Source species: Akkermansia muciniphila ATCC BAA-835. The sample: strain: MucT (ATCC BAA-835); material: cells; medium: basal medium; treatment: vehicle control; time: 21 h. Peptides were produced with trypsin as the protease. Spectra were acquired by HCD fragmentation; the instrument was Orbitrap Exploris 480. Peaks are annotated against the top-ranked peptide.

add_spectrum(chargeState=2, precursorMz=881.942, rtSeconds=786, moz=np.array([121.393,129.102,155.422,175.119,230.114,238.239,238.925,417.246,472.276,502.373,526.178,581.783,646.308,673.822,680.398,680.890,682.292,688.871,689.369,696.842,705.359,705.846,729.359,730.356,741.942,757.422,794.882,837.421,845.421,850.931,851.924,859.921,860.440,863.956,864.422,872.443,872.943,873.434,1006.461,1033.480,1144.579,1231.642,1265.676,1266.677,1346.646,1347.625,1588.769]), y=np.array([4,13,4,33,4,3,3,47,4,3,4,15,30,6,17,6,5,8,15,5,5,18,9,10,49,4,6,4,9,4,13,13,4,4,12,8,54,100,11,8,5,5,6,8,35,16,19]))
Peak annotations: 873.434: parent-NH3++, 872.943: parent-H2O++, 417.246: y3+, 1346.646: b11+, 175.119: y1+, 646.308: y10++, 1588.769: b13+, 581.783: y9++, 1006.461: y8+, 730.356: b12++, 794.882: b13++, 673.822: b11++, 1144.579: b9+, 757.422: b6+, 472.276: b4+
Candidates: {"KTLEERQQMSDLER": "99%"}
Formula: C71H123N23O27S
Calculated monoisotopic mass: 1761.8679 Da
Bonds covered: 7 of 13
Residues the ladder does not order: K1-E4, Q7-M9, S10-D11